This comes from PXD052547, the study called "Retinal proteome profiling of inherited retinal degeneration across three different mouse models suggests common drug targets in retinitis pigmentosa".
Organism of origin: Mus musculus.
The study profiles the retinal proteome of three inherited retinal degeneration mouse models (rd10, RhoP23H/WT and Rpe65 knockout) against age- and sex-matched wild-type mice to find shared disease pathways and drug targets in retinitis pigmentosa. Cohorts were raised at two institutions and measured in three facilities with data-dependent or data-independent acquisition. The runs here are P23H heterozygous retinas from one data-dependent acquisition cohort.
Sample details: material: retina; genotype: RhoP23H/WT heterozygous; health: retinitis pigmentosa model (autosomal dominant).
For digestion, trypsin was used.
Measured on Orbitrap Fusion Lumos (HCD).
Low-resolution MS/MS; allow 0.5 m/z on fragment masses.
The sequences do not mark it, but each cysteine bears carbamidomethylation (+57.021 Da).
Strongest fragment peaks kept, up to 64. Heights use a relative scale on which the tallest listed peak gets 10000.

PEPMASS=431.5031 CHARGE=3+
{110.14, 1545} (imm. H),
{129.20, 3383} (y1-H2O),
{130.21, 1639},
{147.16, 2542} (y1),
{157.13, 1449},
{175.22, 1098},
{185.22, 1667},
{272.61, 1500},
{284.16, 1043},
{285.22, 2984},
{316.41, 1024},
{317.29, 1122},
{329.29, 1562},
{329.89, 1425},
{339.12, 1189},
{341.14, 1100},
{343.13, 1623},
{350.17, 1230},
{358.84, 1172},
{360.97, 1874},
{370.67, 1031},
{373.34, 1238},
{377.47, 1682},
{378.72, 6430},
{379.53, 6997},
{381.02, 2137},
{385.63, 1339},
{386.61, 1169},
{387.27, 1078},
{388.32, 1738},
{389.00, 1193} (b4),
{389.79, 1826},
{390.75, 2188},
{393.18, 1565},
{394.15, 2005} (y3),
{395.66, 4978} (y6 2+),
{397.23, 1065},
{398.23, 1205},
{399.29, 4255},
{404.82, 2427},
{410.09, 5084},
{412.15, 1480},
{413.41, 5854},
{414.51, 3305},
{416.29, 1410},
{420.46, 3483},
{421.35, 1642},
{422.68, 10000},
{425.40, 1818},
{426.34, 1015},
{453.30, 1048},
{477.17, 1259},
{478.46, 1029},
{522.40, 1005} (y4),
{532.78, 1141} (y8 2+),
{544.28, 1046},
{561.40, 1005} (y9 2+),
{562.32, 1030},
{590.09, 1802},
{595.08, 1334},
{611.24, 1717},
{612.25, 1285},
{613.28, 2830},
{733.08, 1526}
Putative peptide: NGGCNHMQCSK
Confidence: 90%
Elemental formula: C47H77N19O18S3 | Monoisotopic mass: 1291.4856 Da | Explained intensity: 14% | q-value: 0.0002 | Neutral mass: 1291.487 Da